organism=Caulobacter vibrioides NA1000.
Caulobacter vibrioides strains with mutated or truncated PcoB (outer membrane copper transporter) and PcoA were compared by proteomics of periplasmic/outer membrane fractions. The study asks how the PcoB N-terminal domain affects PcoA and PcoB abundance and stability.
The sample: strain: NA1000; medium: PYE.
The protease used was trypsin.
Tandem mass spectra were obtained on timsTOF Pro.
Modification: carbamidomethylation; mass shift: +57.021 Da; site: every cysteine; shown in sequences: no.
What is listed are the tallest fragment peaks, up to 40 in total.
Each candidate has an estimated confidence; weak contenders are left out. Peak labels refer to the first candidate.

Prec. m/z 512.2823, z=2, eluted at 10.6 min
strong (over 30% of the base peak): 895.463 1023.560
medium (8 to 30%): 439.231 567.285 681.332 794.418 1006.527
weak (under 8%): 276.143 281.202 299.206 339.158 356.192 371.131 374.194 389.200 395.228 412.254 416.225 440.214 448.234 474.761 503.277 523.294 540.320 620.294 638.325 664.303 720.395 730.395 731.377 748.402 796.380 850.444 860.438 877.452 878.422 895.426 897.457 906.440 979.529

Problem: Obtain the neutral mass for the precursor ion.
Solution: Subtract 1.00728 from the m/z and multiply the result by 2: 1022.550 Da.

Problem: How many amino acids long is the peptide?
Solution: Residue count: 8.

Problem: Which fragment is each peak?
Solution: 1023.560: prec, 895.463: y7, 794.418: y6, 681.332: y5, 439.231: y3, 567.285: y4, 877.452: y7-H2O, 503.277: prec-H2O(2+), 664.303: y5-NH3, 878.422: y7-NH3, 389.200: y6-NH3(2+), 748.402: b6, 356.192: internal LNQ, 416.225: b7-H2O(2+), 731.377: b6-NH3, 448.234: y7(2+), 730.395: b6-H2O

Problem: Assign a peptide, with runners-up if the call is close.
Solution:
  KTLNQYTR, 0.99

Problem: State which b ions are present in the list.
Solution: b6.

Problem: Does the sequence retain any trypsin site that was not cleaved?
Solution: The count is 1, after K1.